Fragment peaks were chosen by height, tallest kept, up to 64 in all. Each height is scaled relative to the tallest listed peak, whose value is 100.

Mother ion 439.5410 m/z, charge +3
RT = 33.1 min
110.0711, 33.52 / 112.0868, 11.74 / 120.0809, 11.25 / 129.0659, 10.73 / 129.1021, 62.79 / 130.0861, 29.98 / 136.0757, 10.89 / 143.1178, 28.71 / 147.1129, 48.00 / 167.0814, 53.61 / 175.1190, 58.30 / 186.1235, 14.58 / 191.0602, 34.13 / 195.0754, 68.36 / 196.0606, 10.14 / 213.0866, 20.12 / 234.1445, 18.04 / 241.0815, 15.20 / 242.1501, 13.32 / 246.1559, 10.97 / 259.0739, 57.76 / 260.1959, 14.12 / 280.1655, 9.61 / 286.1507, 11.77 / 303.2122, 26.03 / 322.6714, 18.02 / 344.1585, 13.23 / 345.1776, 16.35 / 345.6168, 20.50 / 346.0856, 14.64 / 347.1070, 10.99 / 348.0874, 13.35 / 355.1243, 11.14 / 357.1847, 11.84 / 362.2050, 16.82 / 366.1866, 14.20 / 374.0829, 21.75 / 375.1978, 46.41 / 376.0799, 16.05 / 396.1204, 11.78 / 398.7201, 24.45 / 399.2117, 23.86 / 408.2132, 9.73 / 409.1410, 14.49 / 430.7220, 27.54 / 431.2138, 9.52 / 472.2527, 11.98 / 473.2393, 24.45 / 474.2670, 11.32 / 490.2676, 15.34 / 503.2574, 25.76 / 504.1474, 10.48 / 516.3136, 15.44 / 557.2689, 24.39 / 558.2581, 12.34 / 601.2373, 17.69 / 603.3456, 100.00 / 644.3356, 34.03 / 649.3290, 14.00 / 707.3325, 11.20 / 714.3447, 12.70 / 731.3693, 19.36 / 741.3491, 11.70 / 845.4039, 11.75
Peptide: EENVNSPEDKR
How sure: 0.99
Modified residues: none | Calculated monoisotopic mass: 1315.6004 Da | Mass error: +0.6 ppm | Explained intensity: 17% | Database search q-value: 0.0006 | Protein match: Transcriptional regulator ATRX (Atrx, Q61687) | Location: 907-917 | Species: Mus musculus | Measured neutral mass: 1315.601 Da
Marked peaks: y1+ (175.1190) | y2+ (303.2122) | y5+ (644.3356) | y5++ (322.6714) | y6+ (731.3693) | y6++ (366.1866) | y7+ (845.4039) | y6-NH3+ (714.3447) | y6-H2O++ (357.1847) | b2-H2O+ (241.0815) | b3-H2O+ (355.1243) | Imm-R-NH3 (112.0868)

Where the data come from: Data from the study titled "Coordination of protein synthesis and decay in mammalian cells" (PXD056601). Sample origin: Mus musculus. The digest was prepared with trypsin. Run on Orbitrap Exploris 480, fragmented with HCD.